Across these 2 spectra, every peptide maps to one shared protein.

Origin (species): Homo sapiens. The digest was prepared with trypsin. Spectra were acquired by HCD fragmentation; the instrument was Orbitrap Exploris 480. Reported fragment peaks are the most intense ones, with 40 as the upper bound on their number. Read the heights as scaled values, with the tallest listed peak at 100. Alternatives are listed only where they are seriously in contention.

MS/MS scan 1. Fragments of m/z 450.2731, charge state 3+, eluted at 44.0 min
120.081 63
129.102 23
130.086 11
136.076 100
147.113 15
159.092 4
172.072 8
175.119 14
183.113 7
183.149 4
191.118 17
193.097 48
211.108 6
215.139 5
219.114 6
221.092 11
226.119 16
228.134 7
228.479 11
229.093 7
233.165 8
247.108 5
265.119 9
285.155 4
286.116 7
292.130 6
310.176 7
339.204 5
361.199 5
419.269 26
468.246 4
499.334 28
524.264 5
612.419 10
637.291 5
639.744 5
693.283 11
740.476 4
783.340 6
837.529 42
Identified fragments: y(1) = 175.119; b(2)-NH3 = 211.108; b(2) = 228.134; int NGI = 285.155; int NNG = 286.116; int IPQ = 339.204; y(7)++ = 419.269; y(4) = 499.334; y(5) = 612.419; y(6) = 740.476; y(7) = 837.529
Best candidate: LNNGIPQIPVKR
Posterior probability: 99%

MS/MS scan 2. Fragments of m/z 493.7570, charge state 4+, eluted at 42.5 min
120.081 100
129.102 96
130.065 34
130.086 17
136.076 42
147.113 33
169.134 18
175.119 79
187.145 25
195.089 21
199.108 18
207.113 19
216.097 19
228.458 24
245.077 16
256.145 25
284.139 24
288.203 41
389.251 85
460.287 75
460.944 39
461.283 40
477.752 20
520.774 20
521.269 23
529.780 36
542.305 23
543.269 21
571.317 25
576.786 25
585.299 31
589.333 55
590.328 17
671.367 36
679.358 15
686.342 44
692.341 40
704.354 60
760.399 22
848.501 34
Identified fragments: y(1) = 175.119; int SQ = 216.097; int DE = 245.077; int PW-CO = 256.145; int PW = 284.139; y(2) = 288.203; y(3) = 389.251; y(4) = 460.287; b(8)++ = 477.752; b(9)++ = 521.269; b(5) = 543.269; y(5)-H2O = 571.317; b(10)-NH3++ = 576.786; b(10)++ = 585.299; y(5) = 589.333; b(6) = 671.367; y(6)-H2O = 686.342; b(12)++ = 692.341; y(6) = 704.354
Best candidate: MRAPSKPWSQVDEATIR
Posterior probability: 99%

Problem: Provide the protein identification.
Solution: 3'-5' RNA helicase YTHDC2 (YTHDC2, Q9H6S0).

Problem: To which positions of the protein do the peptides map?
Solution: LNNGIPQIPVKR (170-181), MRAPSKPWSQVDEATIR (1138-1154).

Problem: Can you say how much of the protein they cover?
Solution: 29/1430 residues (2%).